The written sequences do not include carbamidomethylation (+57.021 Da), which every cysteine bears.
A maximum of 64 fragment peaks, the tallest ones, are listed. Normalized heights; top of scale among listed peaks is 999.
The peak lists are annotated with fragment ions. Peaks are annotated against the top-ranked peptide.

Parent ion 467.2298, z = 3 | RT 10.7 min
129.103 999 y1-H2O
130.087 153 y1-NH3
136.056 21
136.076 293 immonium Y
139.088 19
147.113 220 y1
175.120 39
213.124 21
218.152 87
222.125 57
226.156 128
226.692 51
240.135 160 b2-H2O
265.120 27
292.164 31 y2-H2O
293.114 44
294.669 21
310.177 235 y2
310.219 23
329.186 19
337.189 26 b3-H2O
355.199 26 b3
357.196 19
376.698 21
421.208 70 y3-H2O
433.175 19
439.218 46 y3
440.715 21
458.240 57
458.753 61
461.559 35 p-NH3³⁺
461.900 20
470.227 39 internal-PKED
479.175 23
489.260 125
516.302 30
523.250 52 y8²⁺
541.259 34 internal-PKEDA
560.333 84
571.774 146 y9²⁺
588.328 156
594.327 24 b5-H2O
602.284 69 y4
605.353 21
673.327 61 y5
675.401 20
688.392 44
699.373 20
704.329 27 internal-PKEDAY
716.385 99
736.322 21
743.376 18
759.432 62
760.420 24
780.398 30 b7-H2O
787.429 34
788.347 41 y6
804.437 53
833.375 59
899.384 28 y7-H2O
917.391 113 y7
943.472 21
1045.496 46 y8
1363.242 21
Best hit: EKPKEDAYEYK
Estimated confidence: confident, 99%
Modified residues: none | Calculated monoisotopic mass: 1398.6667 Da | Error: +0.6 ppm | Intensity explained: 64% | Backbone bonds with an ion: 9 of 10 | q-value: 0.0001 | Protein's organism: Homo sapiens | Residues whose order the peaks leave open: E1-K2

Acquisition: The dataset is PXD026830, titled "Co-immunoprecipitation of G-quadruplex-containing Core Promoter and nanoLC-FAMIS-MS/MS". In terms of species, the sample is from Homo sapiens. The protease here was trypsin. Run on Orbitrap Exploris 480, fragmented with HCD.